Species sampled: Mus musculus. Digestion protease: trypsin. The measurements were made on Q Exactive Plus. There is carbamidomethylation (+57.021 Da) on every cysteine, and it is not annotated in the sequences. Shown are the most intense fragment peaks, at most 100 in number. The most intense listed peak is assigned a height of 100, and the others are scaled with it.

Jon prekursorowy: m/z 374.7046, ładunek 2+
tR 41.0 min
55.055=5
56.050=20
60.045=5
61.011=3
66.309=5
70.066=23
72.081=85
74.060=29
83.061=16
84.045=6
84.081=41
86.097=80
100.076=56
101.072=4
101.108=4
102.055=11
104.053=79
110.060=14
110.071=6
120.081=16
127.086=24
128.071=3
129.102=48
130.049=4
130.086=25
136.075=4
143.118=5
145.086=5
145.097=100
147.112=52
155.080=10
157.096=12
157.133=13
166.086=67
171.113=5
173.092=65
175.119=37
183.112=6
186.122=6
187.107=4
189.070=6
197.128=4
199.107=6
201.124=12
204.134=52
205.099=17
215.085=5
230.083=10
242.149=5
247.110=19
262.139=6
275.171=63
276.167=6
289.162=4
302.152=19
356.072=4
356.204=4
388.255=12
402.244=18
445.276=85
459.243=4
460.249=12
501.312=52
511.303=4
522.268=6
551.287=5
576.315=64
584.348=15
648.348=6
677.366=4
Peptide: ATMGLAGK
Conf.: high, 99%
Precursor mass error: -0.4 ppm
Cleavages seen: 7 of 7
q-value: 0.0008
Protein: Alpha-1,3/1,6-mannosyltransferase ALG2 (Alg2, Q9DBE8)
Observed mass: 747.395 Da
Order taken from the database: none
Annotation:
  147.112 y(1)
  204.134 y(2)
  275.171 y(3)
  388.255 y(4)
  445.276 y(5)
  576.315 y(6)
  677.366 y(7)
  173.092 b(2)
  129.102 y(1)-H2O
  130.086 y(1)-NH3
  186.122 y(2)-H2O
  187.107 y(2)-NH3
  155.080 b(2)-H2O
  145.097 a(2)
  143.118 internal GL-CO
  171.113 internal GL
  189.070 internal MG
  242.149 internal GLA
  302.152 internal MGL
  74.060 immonium T
  84.081 immonium K-NH3
  86.097 immonium L/I
  101.108 immonium K
  104.053 immonium M